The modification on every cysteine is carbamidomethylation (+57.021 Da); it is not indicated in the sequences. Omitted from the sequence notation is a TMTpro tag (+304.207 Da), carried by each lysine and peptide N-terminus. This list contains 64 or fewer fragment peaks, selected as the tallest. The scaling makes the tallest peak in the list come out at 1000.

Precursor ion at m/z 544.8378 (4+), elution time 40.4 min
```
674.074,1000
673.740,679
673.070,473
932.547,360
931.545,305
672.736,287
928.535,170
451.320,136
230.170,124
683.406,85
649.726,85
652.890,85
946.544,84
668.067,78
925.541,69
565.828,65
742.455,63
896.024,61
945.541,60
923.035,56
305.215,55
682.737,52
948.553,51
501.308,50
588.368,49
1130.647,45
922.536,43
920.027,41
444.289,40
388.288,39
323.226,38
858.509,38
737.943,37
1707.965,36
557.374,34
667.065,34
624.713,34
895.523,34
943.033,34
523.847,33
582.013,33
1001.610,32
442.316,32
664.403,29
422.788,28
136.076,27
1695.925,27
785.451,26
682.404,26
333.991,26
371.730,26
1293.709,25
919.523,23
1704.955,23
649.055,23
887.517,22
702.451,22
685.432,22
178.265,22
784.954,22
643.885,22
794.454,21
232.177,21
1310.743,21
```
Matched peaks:
  136.076 immonium Y
  305.215 whole tag
  371.730 b4-NH3++
  442.316 y2++
  451.320 y1
  501.308 b6++
  523.847 y3++
  557.374 b2-NH3
  565.828 b7++
  588.368 y4++
  643.885 y5-H2O++
  652.890 y5++
  685.432 b3-NH3
  737.943 y7++
  742.455 b4-NH3
  858.509 y9++
  1001.610 b6
  1130.647 b7
  1293.709 b8
Interpretation: RIQGIEEYKK
How sure: fairly high
Modified residues: only the fixed ones
Molecular formula: C80[13C]21H169N19[15N]6O26
Calculated monoisotopic mass: 2175.3197 Da
Error: +1.1 ppm
Matched intensity: 15%
Backbone bonds with an ion: 7 of 9
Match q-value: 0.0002
Observed mass: 2175.322 Da
Residues the ladder does not order: I2-Q3, G4-I5

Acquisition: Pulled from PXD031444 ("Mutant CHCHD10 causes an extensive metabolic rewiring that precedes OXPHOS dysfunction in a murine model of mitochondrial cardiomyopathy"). Material from Mus musculus was analysed. Sample conditions: material: heart. Digestion was done with trypsin. For these measurements the instrument was Orbitrap Fusion Lumos and fragmentation was done by HCD.